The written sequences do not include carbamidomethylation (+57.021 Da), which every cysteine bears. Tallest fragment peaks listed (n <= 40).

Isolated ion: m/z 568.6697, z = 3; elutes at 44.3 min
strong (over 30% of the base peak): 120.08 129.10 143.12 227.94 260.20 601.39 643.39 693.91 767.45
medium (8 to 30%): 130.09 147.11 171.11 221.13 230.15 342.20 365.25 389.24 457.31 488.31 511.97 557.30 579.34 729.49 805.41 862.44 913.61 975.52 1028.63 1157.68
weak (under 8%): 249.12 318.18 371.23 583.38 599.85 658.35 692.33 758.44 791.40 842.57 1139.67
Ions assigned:
- imm(F), 120.08
- y1-18, 129.10
- y1-17, 130.09
- a2, 143.12
- y1, 147.11
- b2, 171.11
- int FT-28, 221.13
- int TK, 230.15
- int FT, 249.12
- y2, 260.20
- b3, 318.18
- int LVE, 342.20
- y6^2+, 365.25
- y3-18, 371.23
- y3, 389.24
- y8^2+, 457.31
- y4, 488.31
- y13^3+, 511.97
- y10^2+, 579.34
- y5-18, 583.38
- b11-18^2+, 599.85
- y5, 601.39
- y11^2+, 643.39
- b6-18, 658.35
- y12^2+, 693.91
- y6, 729.49
- y13-18^2+, 758.44
- y13^2+, 767.45
- b7, 791.40
- y7, 842.57
- b8, 862.44
- y8, 913.61
- b9, 975.52
- y9, 1028.63
- y10-18, 1139.67
- y10, 1157.68
Proposed peptide: GIFTKEDALKLVELK (0.99)
PTMs: none
Theoretical neutral mass: 1702.9869 Da
Cleavages seen: 13 of 14
Protein match: Pyruvate dehydrogenase protein X component, mitochondrial (Pdhx, Q8BKZ9)
Precursor neutral mass: 1702.987 Da

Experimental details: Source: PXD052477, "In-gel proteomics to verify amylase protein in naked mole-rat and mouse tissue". The study covers Mus musculus and Heterocephalus glaber. Sample conditions: extract: in-gel tryptic digest. The sample was digested using trypsin. Run on Orbitrap Exploris 480, fragmented with HCD.